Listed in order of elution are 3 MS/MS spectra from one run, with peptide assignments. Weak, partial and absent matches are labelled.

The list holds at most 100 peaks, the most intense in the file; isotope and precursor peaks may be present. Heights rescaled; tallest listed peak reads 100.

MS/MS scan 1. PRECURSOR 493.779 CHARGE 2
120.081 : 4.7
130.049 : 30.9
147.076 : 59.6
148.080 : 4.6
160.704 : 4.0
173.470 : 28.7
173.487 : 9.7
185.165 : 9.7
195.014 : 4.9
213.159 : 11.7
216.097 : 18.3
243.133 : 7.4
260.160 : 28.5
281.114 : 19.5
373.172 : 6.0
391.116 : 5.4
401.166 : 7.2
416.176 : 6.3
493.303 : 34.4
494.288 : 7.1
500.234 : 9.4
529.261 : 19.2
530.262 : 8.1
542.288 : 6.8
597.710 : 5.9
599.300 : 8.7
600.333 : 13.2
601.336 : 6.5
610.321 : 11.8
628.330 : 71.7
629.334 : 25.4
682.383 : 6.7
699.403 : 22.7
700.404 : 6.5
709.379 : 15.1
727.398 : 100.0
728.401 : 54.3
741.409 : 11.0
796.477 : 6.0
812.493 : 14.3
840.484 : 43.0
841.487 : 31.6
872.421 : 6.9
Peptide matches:
  KGDDIVVIQ (99%)
Mods: none
Calculated monoisotopic mass: 985.5444 Da
Share of listed intensity explained: 73%
Backbone bonds with an ion: 5 of 8
Organism: Schizosaccharomyces japonicus
Specificity: one end was not made by the enzyme
Labelled peaks:
- 147.076: y1
- 260.160: y2
- 416.176: b4
- 529.261: b5
- 628.330: b6
- 727.398: b7
- 840.484: b8
- 130.049: y1-NH3
- 243.133: y2-NH3
- 610.321: b6-H2O
- 600.333: a6
- 699.403: a7
- 812.493: a8
- 185.165: internal IV-CO
- 213.159: internal IV
- 401.166: internal GDDI
- 148.080: y1 13C
- 530.262: b5 13C
- 601.336: a6 13C
- 629.334: b6 13C
- 700.404: a7 13C
- 728.401: b7 13C
- 841.487: b8 13C

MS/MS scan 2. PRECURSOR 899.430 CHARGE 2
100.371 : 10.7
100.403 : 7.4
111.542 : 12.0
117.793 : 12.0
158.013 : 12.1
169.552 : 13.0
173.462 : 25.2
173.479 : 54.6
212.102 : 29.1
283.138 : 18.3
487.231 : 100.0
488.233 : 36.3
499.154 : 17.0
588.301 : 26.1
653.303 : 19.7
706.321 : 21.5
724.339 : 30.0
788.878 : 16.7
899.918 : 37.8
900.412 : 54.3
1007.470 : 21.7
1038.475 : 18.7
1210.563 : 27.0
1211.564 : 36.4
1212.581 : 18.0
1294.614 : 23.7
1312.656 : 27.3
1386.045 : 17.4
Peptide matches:
  TTATNVATNNHSVPNAW (60%)
  other (40%)
Labelled peaks:
- 487.231: y4
- 1038.475: y9
- 1210.563: y11
- 588.301: b6
- 1294.614: b13-NH3
- 788.878: b16-NH3 2+
- 283.138: internal PNA
- 488.233: y4 13C
- 1211.564: y11 13C

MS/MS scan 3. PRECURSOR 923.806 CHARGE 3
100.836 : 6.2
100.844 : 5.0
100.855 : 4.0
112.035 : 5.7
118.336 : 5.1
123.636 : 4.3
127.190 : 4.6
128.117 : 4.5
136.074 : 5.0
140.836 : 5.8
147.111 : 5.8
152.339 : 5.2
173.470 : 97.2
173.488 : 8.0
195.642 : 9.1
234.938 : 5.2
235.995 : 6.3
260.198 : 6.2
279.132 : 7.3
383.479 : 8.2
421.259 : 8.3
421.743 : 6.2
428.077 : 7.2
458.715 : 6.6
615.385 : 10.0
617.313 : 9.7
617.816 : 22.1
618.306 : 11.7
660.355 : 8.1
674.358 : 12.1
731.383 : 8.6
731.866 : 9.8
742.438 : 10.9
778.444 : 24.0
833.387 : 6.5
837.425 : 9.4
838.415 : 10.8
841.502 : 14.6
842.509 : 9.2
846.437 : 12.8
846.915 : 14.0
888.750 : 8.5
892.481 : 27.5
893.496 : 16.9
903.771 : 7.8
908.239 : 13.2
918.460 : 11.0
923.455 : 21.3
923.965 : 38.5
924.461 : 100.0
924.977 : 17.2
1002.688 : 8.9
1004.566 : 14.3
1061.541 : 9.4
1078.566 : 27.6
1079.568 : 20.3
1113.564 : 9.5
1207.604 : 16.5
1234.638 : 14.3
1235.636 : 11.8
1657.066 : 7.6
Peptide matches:
  LIHGLHAVYN[+0.9840]DINTEWNYQNLLK (95%)
Mods: deamidation on N10
Calculated monoisotopic mass: 2768.3922 Da
Share of listed intensity explained: 36%
Backbone bonds with an ion: 14 of 22
Labelled peaks:
- 147.111: y1
- 260.198: y2
- 615.385: y5
- 778.444: y6
- 892.481: y7
- 1078.566: y8
- 1207.604: y9
- 421.259: b4
- 742.438: b7
- 841.502: b8
- 1004.566: b9
- 1234.638: b11
- 617.816: b11 2+
- 674.358: b12 2+
- 731.383: b13 2+
- 846.437: b15 2+
- 1061.541: y8-NH3
- 837.425: b15-H2O 2+
- 136.074: immonium Y
- 842.509: b8 13C
- 1079.568: y8 13C
- 1235.636: b11 13C

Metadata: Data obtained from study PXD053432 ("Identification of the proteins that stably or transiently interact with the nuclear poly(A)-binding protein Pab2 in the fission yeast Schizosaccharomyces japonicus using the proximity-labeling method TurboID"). The sample was prepared from Schizosaccharomyces japonicus. Recorded for this sample: material: vegetative cells; genotype: Pab2-TurboID fusion; treatment: bait: Pab2-TurboID proximity labeling; extract: streptavidin enrichment of biotinylated proteins. Proteins were cut into peptides with trypsin. Which instrument and fragmentation? Orbitrap Fusion and HCD.